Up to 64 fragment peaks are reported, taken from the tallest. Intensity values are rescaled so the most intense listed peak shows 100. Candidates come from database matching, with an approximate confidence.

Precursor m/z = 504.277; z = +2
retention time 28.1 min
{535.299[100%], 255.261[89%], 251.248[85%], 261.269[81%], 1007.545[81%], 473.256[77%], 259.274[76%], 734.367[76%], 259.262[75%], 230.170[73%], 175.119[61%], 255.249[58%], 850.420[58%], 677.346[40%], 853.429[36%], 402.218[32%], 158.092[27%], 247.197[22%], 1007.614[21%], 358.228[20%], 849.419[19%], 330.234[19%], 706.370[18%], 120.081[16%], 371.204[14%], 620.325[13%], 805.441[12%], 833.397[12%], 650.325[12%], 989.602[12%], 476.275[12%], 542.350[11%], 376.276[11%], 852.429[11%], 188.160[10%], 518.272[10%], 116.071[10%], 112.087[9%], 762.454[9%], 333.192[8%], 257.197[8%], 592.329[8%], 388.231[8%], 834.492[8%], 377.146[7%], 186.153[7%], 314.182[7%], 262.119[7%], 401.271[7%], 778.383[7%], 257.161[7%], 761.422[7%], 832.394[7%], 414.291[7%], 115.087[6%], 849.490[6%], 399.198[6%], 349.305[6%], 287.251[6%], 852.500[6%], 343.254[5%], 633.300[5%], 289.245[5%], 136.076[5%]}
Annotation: [(112.087, "immonium R-NH3"), (120.081, "immonium F"), (158.092, "y1-NH3+"), (175.119, "y1+"), (230.170, "cleaved tag"), (257.161, "y2-NH3+"), (262.119, "FGG internal"), (314.182, "y3-NH3+"), (330.234, "a1+"), (358.228, "b1+"), (371.204, "y4-NH3+"), (377.146, "DFGG internal"), (388.231, "y4+"), (473.256, "b2+"), (518.272, "y5-NH3+"), (535.299, "y5+"), (592.329, "a3+"), (620.325, "b3+"), (633.300, "y6-NH3+"), (650.325, "y6+"), (677.346, "b4+"), (706.370, "a5+"), (734.367, "b5+"), (1007.545, "precursor+")]
Interpretation: [+229.1629]-QDFGGVR (confidence 0.99)
Modifications: a TMT 6/10/11-plex tag on the N-terminus
Theoretical neutral mass: 1006.5399 Da
Matched intensity: 45%
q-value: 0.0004
From protein: Seed biotin-containing protein sbp65 (KIW84_057597, A0A9D4X2N1)
Location: 93-99
Species: Pisum sativum

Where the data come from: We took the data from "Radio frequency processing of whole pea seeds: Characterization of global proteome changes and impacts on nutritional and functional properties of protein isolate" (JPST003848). organism=Lathyrus oleraceus subsp. oleraceus. The sample: material: seed protein isolate. Proteins were proteolysed with trypsin. Measurements were performed with Q Exactive as the instrument.